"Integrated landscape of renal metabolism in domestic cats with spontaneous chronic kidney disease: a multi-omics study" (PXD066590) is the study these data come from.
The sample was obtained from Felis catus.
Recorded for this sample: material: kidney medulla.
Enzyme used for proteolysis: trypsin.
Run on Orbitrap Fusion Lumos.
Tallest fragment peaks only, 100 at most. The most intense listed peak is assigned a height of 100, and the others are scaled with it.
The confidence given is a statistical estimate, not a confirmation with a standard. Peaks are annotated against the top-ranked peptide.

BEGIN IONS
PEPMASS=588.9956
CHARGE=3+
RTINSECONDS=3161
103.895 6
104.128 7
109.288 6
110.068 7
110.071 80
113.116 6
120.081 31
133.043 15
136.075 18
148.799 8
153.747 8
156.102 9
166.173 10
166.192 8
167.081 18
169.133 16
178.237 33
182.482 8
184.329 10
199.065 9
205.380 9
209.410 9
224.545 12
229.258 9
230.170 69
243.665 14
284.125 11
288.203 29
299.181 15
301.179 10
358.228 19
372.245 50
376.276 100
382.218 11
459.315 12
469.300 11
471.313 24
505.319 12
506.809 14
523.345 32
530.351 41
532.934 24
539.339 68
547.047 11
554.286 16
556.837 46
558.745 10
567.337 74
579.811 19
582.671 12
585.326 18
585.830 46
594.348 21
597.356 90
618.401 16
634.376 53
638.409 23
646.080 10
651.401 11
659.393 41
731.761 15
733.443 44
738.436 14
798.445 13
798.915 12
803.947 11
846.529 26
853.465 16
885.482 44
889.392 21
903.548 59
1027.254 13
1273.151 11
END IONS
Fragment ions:
m/z 133.043: Imm-C(cam)
m/z 136.075: Imm-Y
m/z 230.170: tag ion
m/z 372.245: b2+
m/z 376.276: y1+
m/z 469.300: b3+
m/z 539.339: y2+
m/z 597.356: b4+
m/z 638.409: y3+
m/z 798.445: y4+
Best hit: (+229.16)-AAPQPSVSC(+57.02)VYK(+229.16), probability 0.99
Formula: C73[13C]8H131N17[15N]2O22S
Calculated monoisotopic mass: 1763.9646 Da
Error: +0.2 ppm
Bonds covered: 7 of 11
Taxon: Felis catus
Neutral mass: 1763.965 Da
Order not fixed by the main ion series: A1-A2, P5-S8
Looks chimeric with: (+229.16)-QLYVLGHEAM(+15.99)K(+229.16), 3+, precursor 588.34. Ions: b2+ 471.313, y3+ 594.348, b3+ 634.376, b4+ 733.443, b5+ 846.529, b6+ 903.548